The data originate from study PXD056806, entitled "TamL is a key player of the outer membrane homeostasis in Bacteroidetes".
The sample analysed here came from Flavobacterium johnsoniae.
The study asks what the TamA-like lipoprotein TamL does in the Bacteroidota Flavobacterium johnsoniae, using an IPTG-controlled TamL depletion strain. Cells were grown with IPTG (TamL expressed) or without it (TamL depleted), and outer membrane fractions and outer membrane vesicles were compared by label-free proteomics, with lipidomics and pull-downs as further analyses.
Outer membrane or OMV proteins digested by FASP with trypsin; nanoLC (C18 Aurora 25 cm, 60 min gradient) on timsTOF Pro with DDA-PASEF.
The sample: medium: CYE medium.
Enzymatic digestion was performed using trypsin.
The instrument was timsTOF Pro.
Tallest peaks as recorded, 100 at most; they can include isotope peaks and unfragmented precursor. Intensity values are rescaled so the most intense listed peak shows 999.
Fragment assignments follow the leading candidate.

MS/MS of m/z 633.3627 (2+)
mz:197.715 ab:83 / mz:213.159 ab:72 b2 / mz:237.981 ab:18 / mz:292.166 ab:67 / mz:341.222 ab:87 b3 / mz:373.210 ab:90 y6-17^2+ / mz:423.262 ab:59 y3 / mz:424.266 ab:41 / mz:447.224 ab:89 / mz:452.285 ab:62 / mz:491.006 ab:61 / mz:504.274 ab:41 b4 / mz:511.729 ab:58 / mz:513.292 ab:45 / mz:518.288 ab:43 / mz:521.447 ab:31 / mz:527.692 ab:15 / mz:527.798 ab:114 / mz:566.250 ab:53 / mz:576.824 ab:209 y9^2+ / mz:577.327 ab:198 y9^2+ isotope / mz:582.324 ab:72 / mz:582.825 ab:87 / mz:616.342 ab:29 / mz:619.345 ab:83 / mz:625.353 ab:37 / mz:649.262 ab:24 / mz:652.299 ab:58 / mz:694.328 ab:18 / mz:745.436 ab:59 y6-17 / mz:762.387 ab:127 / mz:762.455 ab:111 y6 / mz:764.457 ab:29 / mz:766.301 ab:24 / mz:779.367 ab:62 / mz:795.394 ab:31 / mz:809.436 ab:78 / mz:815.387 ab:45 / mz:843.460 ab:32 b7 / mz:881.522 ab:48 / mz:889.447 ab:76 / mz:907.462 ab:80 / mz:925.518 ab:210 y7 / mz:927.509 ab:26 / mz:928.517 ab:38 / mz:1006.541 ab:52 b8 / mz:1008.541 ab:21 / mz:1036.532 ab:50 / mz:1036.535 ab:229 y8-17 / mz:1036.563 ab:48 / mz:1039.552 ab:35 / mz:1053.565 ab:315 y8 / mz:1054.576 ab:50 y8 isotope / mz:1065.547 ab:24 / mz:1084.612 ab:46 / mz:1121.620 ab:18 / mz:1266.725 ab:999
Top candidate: LVQYKPNYIK - confident, 99%
Modifications: none; Formula: C61H96N14O15; Monoisotopic mass: 1264.7180 Da; Precursor mass error: -5.6 ppm; Explained intensity: 37%; From protein: Membrane protein YfhO (SAMN05444388_105170, A0A1M5NYH9); Residues: 708-717; Protein's organism: Flavobacterium johnsoniae; Observed mass: 1264.711 Da